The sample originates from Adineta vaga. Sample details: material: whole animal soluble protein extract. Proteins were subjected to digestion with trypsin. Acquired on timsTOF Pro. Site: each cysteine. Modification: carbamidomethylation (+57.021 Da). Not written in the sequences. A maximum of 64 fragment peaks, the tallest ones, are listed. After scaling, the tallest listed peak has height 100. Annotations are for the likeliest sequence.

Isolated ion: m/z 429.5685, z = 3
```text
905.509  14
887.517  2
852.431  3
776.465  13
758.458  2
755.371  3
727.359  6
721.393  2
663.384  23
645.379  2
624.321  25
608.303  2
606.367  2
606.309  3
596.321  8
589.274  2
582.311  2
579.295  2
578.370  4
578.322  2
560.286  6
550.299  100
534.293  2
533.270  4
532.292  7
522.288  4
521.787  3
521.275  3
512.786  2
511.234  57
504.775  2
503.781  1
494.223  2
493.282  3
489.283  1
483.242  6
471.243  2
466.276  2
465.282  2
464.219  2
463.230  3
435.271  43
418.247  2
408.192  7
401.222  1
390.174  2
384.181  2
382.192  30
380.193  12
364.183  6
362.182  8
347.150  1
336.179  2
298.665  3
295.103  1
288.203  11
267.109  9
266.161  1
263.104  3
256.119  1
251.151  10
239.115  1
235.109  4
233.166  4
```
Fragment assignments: internal DF-CO at 235.11, internal HE-CO at 239.12, internal LH at 251.15, b4++ at 256.12, internal DF at 263.10, internal HE at 267.11, y2+ at 288.20, internal LHE-H2O at 362.18, b3-H2O+ at 364.18, internal LHE at 380.19, b3+ at 382.19, y3-NH3+ at 418.25, y3+ at 435.27, internal ELID at 471.24, a4+ at 483.24, b4+ at 511.23, y8-H2O++ at 512.79, y8++ at 521.79, y4-H2O+ at 532.29, y4-NH3+ at 533.27, y4+ at 550.30, y9++ at 578.32, a5+ at 596.32, b5-H2O+ at 606.31, b5+ at 624.32, y5-H2O+ at 645.38, y5+ at 663.38, y6-H2O+ at 758.46, y6+ at 776.47, b7+ at 852.43, y7+ at 905.51
Proposed peptides: {"MLHELIDFIR": "confident"}
Chemical formula: C59H95N15O15S | Calculated monoisotopic mass: 1285.6853 Da | Cleavages seen: 8 of 9 | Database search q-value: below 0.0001 | Neutral mass: 1285.684 Da | Residues whose order the peaks leave open: I9-R10